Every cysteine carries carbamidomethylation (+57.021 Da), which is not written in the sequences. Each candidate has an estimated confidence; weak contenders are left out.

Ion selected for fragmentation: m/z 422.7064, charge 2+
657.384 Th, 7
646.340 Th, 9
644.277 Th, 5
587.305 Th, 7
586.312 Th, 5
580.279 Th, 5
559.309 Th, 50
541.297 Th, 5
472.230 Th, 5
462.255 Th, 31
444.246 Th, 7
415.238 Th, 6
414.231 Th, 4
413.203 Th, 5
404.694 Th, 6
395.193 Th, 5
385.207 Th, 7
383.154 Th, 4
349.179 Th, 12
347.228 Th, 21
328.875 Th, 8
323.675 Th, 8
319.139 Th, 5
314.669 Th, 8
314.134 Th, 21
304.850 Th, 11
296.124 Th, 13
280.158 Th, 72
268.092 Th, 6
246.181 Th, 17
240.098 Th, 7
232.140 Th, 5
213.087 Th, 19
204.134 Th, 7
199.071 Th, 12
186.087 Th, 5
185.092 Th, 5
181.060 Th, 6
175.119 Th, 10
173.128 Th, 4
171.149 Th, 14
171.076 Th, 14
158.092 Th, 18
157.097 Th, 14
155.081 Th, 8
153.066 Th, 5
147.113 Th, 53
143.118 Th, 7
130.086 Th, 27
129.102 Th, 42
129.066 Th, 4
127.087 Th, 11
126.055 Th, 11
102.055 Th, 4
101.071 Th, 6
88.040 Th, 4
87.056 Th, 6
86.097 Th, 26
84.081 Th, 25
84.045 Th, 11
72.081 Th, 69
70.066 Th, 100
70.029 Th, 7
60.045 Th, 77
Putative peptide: (-nh3)-QSSPDTVK (very high, 99%)
Mass error: +1.0 ppm
Matched intensity: 75%
Bonds covered: 6 of 7
Observed mass: 843.398 Da
Residues whose order the peaks leave open: Q1-S2
Peak identities: immonium S (60.05); immonium P (70.07); immonium V (72.08); a1 (84.05); immonium K-NH3 (84.08); immonium D (88.04); immonium Q (101.07); y1-H2O (129.10); y1-NH3 (130.09); y1 (147.11); int(SP-CO) (157.10); a2 (171.08); b2-H2O (181.06); int(SP) (185.09); b2 (199.07); int(PD) (213.09); y2 (246.18); b3-H2O (268.09); y5++ (280.16); int(PDT-H2O) (296.12); int(PDT) (314.13); y6-H2O++ (314.67); y6++ (323.68); y3 (347.23); b4 (383.15); int(PDTV) (413.20); y4-H2O (444.25); y4 (462.26); y5-H2O (541.30); y5 (559.31); y6 (646.34)

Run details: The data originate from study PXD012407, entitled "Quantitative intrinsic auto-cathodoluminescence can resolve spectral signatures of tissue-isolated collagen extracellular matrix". The spectra were recorded on Q Exactive.